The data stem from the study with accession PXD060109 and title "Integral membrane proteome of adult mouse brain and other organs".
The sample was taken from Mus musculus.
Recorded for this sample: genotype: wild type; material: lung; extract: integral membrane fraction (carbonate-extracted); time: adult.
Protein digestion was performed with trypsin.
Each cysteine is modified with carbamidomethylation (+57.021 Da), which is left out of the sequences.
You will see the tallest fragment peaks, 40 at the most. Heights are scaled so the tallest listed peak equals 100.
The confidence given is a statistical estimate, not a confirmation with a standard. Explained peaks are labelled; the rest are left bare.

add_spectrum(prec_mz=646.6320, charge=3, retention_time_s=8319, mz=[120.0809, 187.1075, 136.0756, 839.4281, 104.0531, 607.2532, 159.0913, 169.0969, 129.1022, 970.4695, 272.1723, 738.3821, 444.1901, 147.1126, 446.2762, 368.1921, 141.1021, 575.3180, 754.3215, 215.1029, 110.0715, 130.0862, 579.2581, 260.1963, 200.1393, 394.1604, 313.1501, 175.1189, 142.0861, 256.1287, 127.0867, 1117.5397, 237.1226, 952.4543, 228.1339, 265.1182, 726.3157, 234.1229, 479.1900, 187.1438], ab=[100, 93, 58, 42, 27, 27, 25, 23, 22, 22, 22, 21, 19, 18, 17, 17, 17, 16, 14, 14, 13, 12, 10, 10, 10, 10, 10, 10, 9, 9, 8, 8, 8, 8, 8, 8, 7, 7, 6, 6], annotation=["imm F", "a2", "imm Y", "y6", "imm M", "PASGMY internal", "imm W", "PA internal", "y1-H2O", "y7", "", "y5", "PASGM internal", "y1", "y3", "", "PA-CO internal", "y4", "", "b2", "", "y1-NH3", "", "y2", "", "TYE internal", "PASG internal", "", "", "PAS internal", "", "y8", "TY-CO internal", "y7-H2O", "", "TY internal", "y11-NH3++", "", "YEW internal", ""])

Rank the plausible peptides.
DVPASGMYFMTYEWLK
Assignment confidence: high

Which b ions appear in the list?
b2.